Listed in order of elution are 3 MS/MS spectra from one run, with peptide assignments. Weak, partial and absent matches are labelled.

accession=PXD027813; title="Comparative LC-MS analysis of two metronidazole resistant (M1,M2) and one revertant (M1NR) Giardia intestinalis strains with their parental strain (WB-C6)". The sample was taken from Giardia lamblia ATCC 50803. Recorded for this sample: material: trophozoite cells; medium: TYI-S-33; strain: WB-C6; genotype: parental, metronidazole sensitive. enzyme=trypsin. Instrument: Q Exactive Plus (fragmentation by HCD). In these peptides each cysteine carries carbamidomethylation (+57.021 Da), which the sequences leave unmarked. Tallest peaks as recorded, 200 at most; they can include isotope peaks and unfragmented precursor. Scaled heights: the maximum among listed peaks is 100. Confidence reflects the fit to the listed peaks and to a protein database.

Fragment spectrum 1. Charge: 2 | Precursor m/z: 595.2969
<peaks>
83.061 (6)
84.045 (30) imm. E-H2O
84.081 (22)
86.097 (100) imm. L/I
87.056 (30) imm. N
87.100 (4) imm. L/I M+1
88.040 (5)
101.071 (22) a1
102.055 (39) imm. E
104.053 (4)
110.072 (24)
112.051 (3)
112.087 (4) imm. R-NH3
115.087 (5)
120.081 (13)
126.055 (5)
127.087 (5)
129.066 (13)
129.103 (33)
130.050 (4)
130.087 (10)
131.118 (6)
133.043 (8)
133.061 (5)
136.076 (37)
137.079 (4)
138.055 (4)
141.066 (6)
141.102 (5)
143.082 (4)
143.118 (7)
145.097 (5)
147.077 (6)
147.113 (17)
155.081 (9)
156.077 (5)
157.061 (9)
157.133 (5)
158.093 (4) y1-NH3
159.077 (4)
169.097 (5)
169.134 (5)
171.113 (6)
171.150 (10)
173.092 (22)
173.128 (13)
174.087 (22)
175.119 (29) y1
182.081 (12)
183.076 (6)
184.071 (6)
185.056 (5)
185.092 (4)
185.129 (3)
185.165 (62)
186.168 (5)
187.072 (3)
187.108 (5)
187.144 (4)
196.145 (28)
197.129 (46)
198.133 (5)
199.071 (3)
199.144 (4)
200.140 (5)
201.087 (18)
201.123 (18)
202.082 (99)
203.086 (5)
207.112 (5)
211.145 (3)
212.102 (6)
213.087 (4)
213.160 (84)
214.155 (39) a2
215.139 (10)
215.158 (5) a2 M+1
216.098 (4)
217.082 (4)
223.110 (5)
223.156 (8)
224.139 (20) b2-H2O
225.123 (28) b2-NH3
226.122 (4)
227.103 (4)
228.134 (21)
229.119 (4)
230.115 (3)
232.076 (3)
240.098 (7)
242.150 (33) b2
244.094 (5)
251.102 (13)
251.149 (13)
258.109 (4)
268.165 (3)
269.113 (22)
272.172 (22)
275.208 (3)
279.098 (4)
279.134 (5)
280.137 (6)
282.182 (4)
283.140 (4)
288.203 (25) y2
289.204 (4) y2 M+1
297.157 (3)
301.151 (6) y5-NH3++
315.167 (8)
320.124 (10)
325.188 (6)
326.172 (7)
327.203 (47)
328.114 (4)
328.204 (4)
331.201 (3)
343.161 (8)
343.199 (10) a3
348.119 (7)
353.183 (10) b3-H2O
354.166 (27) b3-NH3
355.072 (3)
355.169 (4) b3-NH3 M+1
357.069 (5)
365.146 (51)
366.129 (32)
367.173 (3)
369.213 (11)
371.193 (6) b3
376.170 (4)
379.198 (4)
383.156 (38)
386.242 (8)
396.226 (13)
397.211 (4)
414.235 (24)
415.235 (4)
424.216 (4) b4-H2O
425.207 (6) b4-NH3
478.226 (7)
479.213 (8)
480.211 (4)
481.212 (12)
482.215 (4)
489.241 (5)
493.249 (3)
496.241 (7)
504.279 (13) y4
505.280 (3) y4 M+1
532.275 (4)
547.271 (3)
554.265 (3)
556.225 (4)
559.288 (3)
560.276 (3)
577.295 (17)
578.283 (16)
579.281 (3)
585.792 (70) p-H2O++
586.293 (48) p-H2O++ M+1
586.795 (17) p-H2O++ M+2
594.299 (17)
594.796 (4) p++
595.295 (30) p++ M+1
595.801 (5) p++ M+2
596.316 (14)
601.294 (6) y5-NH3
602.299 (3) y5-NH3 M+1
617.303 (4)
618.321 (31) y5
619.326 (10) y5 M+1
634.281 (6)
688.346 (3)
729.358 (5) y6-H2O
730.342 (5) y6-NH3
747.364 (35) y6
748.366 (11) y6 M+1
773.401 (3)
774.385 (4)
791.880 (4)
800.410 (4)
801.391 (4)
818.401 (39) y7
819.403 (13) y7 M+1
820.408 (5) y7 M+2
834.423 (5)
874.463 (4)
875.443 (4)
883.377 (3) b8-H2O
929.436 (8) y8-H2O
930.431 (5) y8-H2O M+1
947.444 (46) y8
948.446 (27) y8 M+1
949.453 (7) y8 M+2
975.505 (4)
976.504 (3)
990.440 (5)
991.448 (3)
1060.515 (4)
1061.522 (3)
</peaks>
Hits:
  QLEAENSELR as its M+1 isotope [confident, 99%]
Chemical formula: C48H81N15O20
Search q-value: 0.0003
Residues whose order the peaks leave open: Q1-L2, S7-E8

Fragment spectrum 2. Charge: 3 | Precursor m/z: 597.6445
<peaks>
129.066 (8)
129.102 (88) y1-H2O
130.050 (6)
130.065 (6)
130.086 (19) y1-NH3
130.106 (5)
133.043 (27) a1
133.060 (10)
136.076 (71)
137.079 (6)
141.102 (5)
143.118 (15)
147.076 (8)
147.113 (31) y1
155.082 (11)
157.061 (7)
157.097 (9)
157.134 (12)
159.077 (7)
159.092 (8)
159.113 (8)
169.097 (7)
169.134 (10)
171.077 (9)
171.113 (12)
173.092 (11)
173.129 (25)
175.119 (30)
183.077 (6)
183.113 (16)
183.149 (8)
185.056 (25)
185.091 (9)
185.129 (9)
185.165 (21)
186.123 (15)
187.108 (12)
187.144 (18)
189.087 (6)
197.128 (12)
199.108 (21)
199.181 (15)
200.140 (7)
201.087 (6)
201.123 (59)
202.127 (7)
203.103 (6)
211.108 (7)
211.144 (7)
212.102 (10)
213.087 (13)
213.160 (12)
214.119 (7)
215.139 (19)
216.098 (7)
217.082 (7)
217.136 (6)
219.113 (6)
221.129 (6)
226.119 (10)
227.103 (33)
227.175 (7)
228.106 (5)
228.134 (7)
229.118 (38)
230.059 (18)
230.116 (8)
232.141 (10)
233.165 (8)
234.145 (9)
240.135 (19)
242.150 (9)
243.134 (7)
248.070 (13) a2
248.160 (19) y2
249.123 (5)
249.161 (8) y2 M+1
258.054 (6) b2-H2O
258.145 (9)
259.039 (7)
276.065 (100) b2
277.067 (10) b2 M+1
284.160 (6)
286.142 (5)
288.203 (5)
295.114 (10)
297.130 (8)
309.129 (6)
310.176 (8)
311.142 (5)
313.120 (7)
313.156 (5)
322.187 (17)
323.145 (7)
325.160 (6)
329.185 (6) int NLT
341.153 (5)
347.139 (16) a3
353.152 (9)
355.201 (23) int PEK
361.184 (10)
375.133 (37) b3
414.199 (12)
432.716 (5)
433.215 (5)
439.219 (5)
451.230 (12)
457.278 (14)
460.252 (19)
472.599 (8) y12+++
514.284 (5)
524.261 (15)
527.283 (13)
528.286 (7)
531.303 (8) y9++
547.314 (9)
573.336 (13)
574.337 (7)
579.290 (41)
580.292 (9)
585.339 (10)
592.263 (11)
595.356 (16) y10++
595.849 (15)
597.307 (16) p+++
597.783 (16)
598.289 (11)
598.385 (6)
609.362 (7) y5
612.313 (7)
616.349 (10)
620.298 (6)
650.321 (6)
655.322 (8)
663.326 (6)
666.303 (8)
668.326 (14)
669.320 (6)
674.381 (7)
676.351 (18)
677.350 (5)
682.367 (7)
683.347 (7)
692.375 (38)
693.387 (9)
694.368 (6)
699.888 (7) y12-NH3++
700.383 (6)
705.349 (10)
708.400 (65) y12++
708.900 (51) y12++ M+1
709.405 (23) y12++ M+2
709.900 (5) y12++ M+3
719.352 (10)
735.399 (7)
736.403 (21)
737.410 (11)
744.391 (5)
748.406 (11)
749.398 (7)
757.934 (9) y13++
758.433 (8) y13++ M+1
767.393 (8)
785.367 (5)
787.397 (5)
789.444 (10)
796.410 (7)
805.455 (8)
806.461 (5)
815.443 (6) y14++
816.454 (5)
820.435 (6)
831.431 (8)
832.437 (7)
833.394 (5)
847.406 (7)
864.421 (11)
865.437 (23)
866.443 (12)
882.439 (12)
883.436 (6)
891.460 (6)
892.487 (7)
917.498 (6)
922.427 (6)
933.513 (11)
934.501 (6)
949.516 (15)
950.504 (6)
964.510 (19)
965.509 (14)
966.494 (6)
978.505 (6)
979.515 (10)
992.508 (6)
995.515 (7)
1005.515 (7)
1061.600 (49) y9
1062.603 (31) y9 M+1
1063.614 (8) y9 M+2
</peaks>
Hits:
  CDVPEKPQNLTFLTK as its M+1 isotope [leaning, 75%]

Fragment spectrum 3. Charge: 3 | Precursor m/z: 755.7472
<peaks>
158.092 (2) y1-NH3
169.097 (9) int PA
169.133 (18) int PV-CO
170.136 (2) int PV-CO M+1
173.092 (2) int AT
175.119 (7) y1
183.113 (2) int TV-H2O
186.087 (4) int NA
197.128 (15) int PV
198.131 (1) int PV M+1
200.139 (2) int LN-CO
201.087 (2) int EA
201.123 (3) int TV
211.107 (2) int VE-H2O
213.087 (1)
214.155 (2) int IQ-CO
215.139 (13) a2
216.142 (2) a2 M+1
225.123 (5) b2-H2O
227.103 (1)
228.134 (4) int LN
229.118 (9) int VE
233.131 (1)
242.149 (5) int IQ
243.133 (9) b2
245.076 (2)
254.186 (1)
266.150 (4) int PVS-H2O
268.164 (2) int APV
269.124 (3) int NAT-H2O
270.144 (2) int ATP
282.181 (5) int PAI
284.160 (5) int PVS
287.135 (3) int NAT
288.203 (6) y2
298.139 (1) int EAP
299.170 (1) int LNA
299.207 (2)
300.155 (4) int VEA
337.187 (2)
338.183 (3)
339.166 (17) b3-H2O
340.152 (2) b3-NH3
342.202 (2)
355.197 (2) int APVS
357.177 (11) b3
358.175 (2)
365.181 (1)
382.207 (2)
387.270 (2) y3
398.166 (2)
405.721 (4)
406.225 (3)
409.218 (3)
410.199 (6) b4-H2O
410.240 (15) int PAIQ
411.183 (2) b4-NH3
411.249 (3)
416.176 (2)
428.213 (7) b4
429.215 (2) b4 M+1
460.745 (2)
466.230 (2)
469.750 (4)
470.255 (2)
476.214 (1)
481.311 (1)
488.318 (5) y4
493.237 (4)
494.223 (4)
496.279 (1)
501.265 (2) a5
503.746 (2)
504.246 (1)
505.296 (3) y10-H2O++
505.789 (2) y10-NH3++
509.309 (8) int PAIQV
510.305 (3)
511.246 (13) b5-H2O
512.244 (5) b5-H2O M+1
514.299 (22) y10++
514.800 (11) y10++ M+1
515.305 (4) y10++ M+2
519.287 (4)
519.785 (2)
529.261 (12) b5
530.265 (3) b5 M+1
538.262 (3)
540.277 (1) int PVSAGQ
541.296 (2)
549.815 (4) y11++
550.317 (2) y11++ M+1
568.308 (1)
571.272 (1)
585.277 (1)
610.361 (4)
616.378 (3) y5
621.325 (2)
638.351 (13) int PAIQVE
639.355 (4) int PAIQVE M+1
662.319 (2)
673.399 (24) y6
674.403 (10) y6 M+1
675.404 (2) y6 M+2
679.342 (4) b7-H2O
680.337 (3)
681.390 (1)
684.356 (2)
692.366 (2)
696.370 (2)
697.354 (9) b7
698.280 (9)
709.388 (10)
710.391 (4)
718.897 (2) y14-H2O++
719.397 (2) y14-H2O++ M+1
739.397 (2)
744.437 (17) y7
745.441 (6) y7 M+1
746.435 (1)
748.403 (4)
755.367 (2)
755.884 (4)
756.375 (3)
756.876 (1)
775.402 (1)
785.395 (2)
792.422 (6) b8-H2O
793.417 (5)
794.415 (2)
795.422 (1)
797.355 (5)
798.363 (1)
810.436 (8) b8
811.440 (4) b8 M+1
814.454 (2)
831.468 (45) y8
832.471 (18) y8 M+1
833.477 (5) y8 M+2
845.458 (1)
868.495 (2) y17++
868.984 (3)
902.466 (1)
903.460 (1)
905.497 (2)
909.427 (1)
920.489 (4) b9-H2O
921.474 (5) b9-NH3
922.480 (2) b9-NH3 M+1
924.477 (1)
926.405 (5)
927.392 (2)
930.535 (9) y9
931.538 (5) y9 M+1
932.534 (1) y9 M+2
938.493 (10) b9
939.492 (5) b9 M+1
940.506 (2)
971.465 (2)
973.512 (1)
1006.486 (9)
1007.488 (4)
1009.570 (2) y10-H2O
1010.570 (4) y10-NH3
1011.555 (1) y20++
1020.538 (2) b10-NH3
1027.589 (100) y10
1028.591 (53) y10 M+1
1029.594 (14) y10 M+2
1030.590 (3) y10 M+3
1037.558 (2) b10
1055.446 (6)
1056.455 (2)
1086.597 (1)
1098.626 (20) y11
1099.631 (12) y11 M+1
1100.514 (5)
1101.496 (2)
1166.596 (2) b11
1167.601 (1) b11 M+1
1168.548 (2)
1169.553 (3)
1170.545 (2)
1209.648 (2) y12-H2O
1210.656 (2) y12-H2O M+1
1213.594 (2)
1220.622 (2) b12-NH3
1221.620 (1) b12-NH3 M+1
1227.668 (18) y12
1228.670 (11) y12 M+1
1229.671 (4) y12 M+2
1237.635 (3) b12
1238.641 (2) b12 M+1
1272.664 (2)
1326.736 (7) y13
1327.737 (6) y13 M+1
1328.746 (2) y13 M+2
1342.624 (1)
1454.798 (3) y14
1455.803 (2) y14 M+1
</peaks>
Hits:
  ELNATPAIQVEAPVSAGQTVLR as its M+1 isotope [confident, 99%]
Chemical formula: C98H166N28O33
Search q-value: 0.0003
Residues whose order the peaks leave open: E1-L2, P6-A7